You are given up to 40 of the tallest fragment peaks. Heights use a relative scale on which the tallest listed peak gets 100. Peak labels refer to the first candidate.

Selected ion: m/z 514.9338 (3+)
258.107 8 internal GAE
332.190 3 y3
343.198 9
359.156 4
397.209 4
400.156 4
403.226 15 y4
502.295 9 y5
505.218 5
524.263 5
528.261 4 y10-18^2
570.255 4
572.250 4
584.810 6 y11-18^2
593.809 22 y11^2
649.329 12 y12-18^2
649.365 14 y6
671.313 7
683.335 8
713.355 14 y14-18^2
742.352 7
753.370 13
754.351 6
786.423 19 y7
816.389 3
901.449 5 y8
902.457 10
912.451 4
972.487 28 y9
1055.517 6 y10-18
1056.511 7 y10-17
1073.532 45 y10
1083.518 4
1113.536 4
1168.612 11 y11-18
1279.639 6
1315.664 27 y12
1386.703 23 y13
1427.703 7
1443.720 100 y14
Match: VGAELTADHFVAGQK (confidence 99%)
Modifications: none
Calculated monoisotopic mass: 1541.7838 Da
Mass error: -2.7 ppm
Backbone bonds with an ion: 12 of 14
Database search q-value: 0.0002
Precursor neutral mass: 1541.780 Da
Termini: one end was not made by the enzyme
Residues the ladder does not order: G13-K15

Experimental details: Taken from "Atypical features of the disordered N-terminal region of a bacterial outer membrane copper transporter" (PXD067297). In terms of species, the sample is from Caulobacter vibrioides NA1000. Caulobacter vibrioides strains with mutated or truncated PcoB (outer membrane copper transporter) and PcoA were compared by proteomics of periplasmic/outer membrane fractions. The study asks how the PcoB N-terminal domain affects PcoA and PcoB abundance and stability. Sample details: strain: NA1000; medium: PYE. Enzyme used for proteolysis: trypsin. Instrument = timsTOF Pro.